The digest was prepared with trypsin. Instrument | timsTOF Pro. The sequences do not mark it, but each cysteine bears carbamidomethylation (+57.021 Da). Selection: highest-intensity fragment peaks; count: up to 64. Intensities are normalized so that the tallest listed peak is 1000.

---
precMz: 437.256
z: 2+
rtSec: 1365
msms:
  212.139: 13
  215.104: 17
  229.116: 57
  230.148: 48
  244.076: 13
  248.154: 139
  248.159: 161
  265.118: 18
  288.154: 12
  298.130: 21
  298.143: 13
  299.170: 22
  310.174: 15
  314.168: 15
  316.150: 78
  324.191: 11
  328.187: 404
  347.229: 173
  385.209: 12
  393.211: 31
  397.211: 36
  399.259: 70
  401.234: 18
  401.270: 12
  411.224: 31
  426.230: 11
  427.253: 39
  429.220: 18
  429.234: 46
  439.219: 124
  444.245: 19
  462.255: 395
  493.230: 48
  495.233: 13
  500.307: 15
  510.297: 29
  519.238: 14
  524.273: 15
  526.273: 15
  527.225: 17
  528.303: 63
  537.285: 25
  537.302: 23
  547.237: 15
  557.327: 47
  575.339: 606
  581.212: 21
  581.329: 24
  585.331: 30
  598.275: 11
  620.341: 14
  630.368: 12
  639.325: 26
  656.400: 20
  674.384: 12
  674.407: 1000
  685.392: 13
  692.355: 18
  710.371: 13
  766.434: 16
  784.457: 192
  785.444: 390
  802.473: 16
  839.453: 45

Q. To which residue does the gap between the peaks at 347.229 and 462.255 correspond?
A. The match is aspartate (D): gap 115.026, residue mass 115.027.

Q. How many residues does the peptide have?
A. Its length is 8 residues.

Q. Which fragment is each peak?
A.
ion	m/z
y6	674.407
y5	575.339
internal-VID	328.187
y4	462.255
y7-NH3	785.444
y7-H2O	784.457
y3	347.229
y2	248.159
internal-DVT	316.150
internal-ID	229.116
y2-H2O	230.148
y5-H2O	557.327
internal-IDVT	429.234
internal-VIDV	427.253
b3	299.170
y6-H2O	656.400
y4-H2O	444.245
internal-DV	215.104
y7	802.473
b7-NH3	710.371

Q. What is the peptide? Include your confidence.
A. AQVIDVTK (confidence 99%)

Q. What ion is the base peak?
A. The ion y6 gives the peak at m/z 674.407; it corresponds to the last 6 residues (VIDVTK), charge 1+.